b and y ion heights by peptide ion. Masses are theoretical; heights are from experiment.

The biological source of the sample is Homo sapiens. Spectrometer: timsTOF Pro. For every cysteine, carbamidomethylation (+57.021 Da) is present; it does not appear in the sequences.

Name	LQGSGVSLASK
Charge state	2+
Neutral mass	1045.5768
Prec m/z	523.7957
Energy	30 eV
- 299.17=277 (b3)
- 305.18=347 (y3)
- 505.30=443 (y5)
- 604.37=426 (y6)
- 629.33=223 (b7)
- 661.39=82 (y7)
- 742.41=238 (b8)
- 748.42=362 (y8)
- 805.44=1000 (y9)
- 933.50=415 (y10)

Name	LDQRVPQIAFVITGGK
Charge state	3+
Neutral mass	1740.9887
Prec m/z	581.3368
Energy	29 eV
- 261.16=587 (y3)
- 355.20=874 (b6^2+)
- 362.20=581 (y4)
- 396.73=1000 (y8^2+)
- 419.23=748 (b7^2+)
- 475.29=539 (y5)
- 513.28=734 (b4)
- 574.36=294 (y6)
- 584.83=615 (b10^2+)
- 612.35=406 (b5)
- 721.42=825 (y7)
- 792.46=392 (y8)
- 837.46=581 (b7)
- 1021.58=399 (b9)

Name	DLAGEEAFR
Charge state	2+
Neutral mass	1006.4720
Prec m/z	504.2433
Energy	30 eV
- 229.12=1000 (b2)
- 322.19=615 (y2)
- 651.31=867 (y5)
- 708.33=545 (y6)
- 779.37=441 (y7)

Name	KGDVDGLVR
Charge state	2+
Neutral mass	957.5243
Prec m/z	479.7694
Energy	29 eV
- 301.15=633 (b3)
- 387.27=795 (y3)
- 444.29=391 (y4)
- 515.25=596 (b5)
- 559.32=261 (y5)
- 572.27=553 (b6)
- 658.39=751 (y6)
- 685.35=379 (b7)
- 773.42=584 (y7)
- 784.42=745 (b8)
- 830.44=1000 (y8)

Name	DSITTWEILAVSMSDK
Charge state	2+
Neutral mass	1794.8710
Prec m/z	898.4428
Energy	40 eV
- 316.15=670 (b3)
- 349.17=980 (y3)
- 417.20=1000 (b4)
- 480.21=874 (y4)
- 518.25=485 (b5)
- 567.24=796 (y5)
- 666.31=699 (y6)
- 737.35=845 (y7)
- 833.37=767 (b7)
- 850.43=87 (y8)
- 963.52=806 (y9)
- 1059.54=505 (b9)
- 1092.56=815 (y10)
- 1229.64=476 (b11)
- 1278.64=563 (y11)
- 1379.69=417 (y12)

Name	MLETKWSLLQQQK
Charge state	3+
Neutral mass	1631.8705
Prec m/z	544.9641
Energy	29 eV
- 245.13=565 (b2)
- 302.16=721 (b5^2+)
- 374.17=541 (b3)
- 403.23=787 (y3)
- 531.29=910 (y4)
- 644.37=1000 (y5)
- 751.42=647 (y12^2+)
- 757.46=410 (y6)
- 844.49=688 (y7)
- 989.51=74 (b8)
- 1030.57=697 (y8)
- 1259.71=861 (y10)